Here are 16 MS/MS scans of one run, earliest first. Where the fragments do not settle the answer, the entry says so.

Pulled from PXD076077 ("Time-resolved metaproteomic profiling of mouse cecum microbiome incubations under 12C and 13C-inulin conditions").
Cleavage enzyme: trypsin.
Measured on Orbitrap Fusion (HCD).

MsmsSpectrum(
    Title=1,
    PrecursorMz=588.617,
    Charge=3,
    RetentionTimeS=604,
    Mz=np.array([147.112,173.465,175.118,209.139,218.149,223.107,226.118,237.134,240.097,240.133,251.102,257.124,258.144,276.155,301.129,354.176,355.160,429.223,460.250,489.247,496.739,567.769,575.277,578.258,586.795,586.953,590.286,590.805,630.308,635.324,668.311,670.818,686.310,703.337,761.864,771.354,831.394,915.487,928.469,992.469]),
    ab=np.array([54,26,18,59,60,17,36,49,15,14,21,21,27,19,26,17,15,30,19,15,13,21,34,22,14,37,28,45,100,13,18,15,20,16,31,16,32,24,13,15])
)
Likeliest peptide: KYHPDLNHEPGAEEK
Match confidence: 0.90
PTMs: none
Matched intensity: 30%
Interpreted peaks:
ion	m/z
y1	147.112
PGA internal	226.118
y2-18	258.144
y2	276.155
EPGA internal	355.160
b3	429.223
b9^2	567.769
y6	630.308
y12^2	668.311

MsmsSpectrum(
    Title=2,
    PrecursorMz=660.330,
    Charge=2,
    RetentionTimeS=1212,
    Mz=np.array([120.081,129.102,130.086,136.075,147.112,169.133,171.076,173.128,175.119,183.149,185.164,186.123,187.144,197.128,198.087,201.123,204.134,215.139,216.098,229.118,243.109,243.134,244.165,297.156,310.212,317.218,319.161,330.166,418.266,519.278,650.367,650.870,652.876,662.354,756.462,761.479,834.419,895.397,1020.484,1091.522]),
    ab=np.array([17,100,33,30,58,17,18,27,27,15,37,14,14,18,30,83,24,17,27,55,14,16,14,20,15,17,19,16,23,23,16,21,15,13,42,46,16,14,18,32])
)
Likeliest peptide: KALVEVDGDMDK
Match confidence: 0.60
Interpreted peaks:
ion	m/z
y1-18	129.102
y1-17	130.086
y1	147.112
Probable co-eluting peptide: VEAGEDSITVDGK (2+, m/z 660.32): y2 204.134, b2 229.118, y3 319.161, y5 519.278, y8 834.419, y10 1020.484, y11 1091.522

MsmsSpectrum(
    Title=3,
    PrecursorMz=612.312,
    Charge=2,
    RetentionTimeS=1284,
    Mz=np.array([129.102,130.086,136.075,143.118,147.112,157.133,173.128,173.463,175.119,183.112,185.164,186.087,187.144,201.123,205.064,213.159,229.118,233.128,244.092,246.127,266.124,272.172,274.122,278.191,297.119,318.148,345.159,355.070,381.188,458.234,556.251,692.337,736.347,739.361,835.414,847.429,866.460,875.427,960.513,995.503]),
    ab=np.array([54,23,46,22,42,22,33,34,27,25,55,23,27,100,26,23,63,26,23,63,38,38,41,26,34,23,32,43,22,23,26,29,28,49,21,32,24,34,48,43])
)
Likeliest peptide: VEEGASIYVEK
Match confidence: 0.90
PTMs: none
Matched intensity: 28%
Interpreted peaks:
ion	m/z
y1-18	129.102
y1-17	130.086
imm(Y)	136.075
y1	147.112
a2	201.123
b2	229.118
y8	866.460
y9	995.503

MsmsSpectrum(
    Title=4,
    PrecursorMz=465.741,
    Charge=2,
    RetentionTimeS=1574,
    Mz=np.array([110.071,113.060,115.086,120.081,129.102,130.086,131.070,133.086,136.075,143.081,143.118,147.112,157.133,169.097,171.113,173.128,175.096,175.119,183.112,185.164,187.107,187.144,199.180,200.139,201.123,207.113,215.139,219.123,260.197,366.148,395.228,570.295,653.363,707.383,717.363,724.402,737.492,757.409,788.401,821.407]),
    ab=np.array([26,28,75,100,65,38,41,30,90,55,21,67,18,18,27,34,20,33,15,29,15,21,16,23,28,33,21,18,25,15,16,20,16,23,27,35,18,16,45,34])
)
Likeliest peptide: AAAFM[Oxidation]YIK
Match confidence: 0.99
PTMs: oxidation on M5
Matched intensity: 52%
Interpreted peaks:
ion	m/z
a2	115.086
imm(F)	120.081
y1-18	129.102
y1-17	130.086
imm(Y)	136.075
b2	143.081
y1	147.112
y2	260.197
AFM[Oxidation] internal	366.148
y4	570.295
y5-64	653.363
y5	717.363
y6-64	724.402
y6	788.401

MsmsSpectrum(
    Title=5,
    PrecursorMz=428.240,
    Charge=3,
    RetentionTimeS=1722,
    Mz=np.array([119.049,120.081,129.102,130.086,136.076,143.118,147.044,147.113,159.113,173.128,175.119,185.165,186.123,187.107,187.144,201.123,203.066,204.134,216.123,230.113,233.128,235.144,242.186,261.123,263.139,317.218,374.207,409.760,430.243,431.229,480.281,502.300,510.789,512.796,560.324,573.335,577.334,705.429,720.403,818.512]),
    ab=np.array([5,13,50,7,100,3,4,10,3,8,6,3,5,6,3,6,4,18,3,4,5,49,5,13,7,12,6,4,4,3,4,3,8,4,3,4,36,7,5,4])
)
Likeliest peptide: YVSDLKPYIGK
Match confidence: 0.99
PTMs: none
Matched intensity: 83%
Interpreted peaks:
ion	m/z
y1-18	129.102
y1-17	130.086
imm(Y)	136.076
y1	147.113
y3^2	159.113
y2-18	186.123
y2-17	187.107
SD internal	203.066
y2	204.134
PY-28 internal	233.128
a2	235.144
LK internal	242.186
PY internal	261.123
b2	263.139
y3	317.218
PYI internal	374.207
y7^2	409.760
PYIG internal	431.229
y4	480.281
LKPY internal	502.300
y9^2	510.789
y10^2	560.324
y5	577.334
y6	705.429
y7	818.512

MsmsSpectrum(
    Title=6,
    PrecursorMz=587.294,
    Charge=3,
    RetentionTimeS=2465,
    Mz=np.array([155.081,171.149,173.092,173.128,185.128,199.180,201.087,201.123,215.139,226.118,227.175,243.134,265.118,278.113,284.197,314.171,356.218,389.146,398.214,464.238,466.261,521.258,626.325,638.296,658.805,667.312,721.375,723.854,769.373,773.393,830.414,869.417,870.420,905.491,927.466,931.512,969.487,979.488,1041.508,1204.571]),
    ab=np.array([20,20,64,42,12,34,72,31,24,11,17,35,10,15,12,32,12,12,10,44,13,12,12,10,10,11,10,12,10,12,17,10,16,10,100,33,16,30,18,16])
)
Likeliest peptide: AEIIEYNPGFEVNHK
Match confidence: 0.99
PTMs: none
Matched intensity: 65%
Interpreted peaks:
ion	m/z
PG internal	155.081
a2	173.092
II-28 internal	199.180
b2	201.087
EI-28 internal	215.139
II internal	227.175
EI internal	243.134
YN internal	278.113
b3	314.171
EII internal	356.218
y3	398.214
y8^2	464.238
y9^2	521.258
y5	626.325
y11^2	667.312
y12^2	723.854
y6	773.393
y7	830.414
y8	927.466
y9	1041.508
y10	1204.571

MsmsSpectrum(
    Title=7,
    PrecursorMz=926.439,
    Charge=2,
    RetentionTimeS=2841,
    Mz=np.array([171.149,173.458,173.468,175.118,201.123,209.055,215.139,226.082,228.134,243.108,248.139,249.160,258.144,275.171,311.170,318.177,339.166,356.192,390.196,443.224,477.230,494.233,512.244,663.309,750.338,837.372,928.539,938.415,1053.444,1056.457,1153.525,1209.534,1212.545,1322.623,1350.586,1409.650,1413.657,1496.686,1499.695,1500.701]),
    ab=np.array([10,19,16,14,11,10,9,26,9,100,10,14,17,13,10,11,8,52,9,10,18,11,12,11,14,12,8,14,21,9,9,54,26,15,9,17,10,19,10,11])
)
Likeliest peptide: NQLSSIGVDTSSWSDQK
Match confidence: 0.98
PTMs: none
Matched intensity: 66%
Interpreted peaks:
ion	m/z
LS internal	201.123
b2-17	226.082
b2	243.108
y2-17	258.144
y2	275.171
b3-17	339.166
b3	356.192
y3	390.196
b4	443.224
y4	477.230
b5-18	512.244
y5	663.309
y6	750.338
y7	837.372
y8	938.415
y9	1053.444
y11	1209.534
y12	1322.623
y13	1409.650
y14	1496.686

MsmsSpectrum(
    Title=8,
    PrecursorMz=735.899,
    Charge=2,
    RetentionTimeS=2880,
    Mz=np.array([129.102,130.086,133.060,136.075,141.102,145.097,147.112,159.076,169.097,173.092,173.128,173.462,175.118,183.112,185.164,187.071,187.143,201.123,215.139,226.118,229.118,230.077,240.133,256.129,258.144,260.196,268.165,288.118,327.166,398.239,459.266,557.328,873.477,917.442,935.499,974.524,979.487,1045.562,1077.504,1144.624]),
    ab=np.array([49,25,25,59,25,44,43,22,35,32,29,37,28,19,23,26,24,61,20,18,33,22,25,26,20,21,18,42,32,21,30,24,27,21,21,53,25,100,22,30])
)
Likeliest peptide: TGPAVATSLVDLGNR
Match confidence: 0.99
PTMs: none
Matched intensity: 31%
Interpreted peaks:
ion	m/z
b2	159.076
y1	175.118
GPA internal	226.118
b3	256.129
PAV internal	268.165
b4	327.166
y4	459.266
y8	873.477
y9	974.524
y10	1045.562
y11	1144.624

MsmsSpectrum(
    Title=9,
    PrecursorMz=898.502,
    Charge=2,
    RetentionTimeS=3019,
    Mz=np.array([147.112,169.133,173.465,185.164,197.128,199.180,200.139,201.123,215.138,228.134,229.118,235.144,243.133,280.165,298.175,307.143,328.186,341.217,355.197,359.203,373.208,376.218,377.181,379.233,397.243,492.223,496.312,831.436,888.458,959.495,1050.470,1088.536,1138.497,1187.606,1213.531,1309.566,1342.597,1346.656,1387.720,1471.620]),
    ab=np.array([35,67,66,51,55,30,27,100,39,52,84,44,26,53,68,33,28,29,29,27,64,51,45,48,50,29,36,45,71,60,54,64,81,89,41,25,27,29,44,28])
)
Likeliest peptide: VIPVTVVEAGPC[Carbamidomethyl]VVTQK
Match confidence: 0.99
PTMs: carbamidomethylation on C12
Matched intensity: 39%
Interpreted peaks:
ion	m/z
y1	147.112
a2	185.164
PVT-18 internal	280.165
PVT internal	298.175
VVE internal	328.186
y3	376.218
PVTV internal	397.243
PVTVV internal	496.312
y7	831.436
y8	888.458
y9	959.495
y10	1088.536
y11	1187.606
y13	1387.720

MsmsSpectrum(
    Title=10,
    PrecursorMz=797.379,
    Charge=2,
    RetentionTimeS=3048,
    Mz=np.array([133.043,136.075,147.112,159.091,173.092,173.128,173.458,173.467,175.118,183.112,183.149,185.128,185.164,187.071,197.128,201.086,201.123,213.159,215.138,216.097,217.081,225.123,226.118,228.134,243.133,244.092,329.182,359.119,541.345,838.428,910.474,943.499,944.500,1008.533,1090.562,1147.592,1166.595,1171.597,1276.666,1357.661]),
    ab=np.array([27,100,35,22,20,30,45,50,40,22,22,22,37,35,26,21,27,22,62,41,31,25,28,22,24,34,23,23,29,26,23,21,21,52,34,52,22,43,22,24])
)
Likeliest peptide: TGC[Carbamidomethyl]QGFC[Carbamidomethyl]ELGPLVR
Match confidence: 0.90
PTMs: carbamidomethylation on C3 and carbamidomethylation on C7
Matched intensity: 18%
Interpreted peaks:
ion	m/z
imm(C(cam))	133.043
y1	175.118
y5	541.345
y8	943.499
y8 13C	944.500
y9	1090.562
y10	1147.592

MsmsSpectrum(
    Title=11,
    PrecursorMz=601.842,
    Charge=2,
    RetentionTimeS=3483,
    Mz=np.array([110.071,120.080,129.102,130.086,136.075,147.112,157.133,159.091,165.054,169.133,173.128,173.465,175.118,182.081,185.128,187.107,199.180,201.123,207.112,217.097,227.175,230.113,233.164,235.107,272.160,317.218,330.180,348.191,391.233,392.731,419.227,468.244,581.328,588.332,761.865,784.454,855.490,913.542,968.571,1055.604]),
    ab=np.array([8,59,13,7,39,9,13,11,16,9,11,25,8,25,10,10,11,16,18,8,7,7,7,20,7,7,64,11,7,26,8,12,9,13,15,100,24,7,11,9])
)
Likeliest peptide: FSLAPVAAELGK
Match confidence: 0.99
PTMs: none
Matched intensity: 72%
Interpreted peaks:
ion	m/z
imm(F)	120.080
y1-18	129.102
y1-17	130.086
y1	147.112
LA-28 internal	157.133
SL-28 internal	173.128
LA internal	185.128
y2-17	187.107
SL internal	201.123
a2	207.112
b2-18	217.097
b2	235.107
SLA internal	272.160
y3	317.218
b3-18	330.180
b3	348.191
a4	391.233
y8^2	392.731
b4	419.227
PVAAE internal	468.244
PVAAEL internal	581.328
y6	588.332
y8	784.454
y9	855.490
y10	968.571
y11	1055.604

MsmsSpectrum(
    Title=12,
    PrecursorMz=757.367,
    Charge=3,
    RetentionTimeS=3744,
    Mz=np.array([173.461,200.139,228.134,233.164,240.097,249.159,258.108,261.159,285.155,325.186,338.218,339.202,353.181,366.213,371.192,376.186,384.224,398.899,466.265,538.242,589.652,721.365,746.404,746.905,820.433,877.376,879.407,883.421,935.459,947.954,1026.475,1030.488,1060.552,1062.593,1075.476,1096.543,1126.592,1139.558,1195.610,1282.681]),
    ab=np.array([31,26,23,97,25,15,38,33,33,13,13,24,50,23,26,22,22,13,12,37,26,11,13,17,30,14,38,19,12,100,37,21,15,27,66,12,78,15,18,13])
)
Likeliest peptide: FLDPPLHEFVPTDEEDIEK
Match confidence: 0.90
PTMs: none
Matched intensity: 38%
Interpreted peaks:
ion	m/z
a2	233.164
b2	261.159
b3	376.186
y9^2	538.242
PPLHEF internal	721.365
b7	820.433
y7	877.376
y16^2	947.954
y9	1075.476
b9	1096.543
b10	1195.610

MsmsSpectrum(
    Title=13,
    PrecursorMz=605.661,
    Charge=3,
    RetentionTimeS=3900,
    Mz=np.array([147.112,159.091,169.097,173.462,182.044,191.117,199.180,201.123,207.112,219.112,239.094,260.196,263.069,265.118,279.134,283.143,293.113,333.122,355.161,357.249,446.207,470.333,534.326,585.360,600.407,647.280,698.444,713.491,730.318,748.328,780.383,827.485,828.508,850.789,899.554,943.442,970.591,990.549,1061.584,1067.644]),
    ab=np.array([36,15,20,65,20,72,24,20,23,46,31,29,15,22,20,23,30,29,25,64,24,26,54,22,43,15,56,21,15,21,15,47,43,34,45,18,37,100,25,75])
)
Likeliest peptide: M[Oxidation]GGALSNTPAADLGAIVIK
Match confidence: 0.99
PTMs: oxidation on M1
Matched intensity: 42%
Interpreted peaks:
ion	m/z
y1	147.112
PA internal	169.097
LS internal	201.123
y2	260.196
b4	333.122
PAAD internal	355.161
y7^2	357.249
b5	446.207
y11^2	534.326
y6	600.407
b7	647.280
y7	713.491
b8-18	730.318
b8	748.328
y9	899.554
y10	970.591
y11	1067.644

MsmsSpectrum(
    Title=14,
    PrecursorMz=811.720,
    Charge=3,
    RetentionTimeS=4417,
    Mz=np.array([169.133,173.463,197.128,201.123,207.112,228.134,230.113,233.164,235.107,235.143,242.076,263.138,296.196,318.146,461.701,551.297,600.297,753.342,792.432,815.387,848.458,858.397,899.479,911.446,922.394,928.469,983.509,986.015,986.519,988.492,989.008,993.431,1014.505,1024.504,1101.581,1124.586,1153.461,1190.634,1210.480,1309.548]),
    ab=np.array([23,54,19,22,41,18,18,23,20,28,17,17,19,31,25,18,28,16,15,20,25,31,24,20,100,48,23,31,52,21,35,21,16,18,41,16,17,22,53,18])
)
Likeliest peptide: DSGLNISQLPVVGC[Carbamidomethyl]APEWM[Oxidation]SEK
Match confidence: 0.90
PTMs: carbamidomethylation on C14 and oxidation on M19
Matched intensity: 40%
Interpreted peaks:
ion	m/z
b3-18	242.076
PVV internal	296.196
y7^2	461.701
b6	600.297
y13^2	753.342
b8	815.387
y7-64	858.397
b9-17	911.446
y7	922.394
b9	928.469
y8	993.431
b11	1124.586
y9	1153.461
y10	1210.480
y11	1309.548

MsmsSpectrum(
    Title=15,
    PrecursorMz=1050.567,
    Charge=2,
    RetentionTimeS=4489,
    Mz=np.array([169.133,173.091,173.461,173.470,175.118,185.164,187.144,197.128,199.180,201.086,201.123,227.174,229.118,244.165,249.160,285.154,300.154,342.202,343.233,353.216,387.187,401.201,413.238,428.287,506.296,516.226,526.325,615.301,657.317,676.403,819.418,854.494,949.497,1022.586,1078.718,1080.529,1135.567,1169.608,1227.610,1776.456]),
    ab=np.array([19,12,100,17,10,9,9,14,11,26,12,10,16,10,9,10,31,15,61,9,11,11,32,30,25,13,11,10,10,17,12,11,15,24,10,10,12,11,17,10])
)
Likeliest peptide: LLDAIIEYM[Oxidation]PAPTDIPAIK
Match confidence: 0.90
PTMs: oxidation on M9
Matched intensity: 24%
Interpreted peaks:
ion	m/z
a2	199.180
b2	227.174
LDA internal	300.154
b3	342.202
b4	413.238
y4	428.287
b5	526.325
y8	854.494
y10	1022.586

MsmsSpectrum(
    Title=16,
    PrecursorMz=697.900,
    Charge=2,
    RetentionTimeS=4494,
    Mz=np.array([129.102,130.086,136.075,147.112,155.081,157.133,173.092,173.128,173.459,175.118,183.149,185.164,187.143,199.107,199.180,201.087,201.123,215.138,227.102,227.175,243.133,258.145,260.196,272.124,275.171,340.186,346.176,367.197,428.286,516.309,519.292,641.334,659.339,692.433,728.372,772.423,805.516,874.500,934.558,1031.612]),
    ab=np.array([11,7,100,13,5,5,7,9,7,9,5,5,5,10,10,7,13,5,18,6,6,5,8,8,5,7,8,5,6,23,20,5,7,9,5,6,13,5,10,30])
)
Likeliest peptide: LSYPELATFIIK
Match confidence: 0.99
PTMs: none
Matched intensity: 74%
Interpreted peaks:
ion	m/z
y1-18	129.102
y1-17	130.086
imm(Y)	136.075
y1	147.112
AT-18 internal	155.081
AT internal	173.092
a2	173.128
PE-28 internal	199.107
II-28 internal	199.180
b2	201.123
EL-28 internal	215.138
PE internal	227.102
II internal	227.175
EL internal	243.133
y2	260.196
PEL internal	340.186
b3-18	346.176
y9^2	516.309
PELATF internal	659.339
y6	692.433
y7	805.516
y8	934.558
y9	1031.612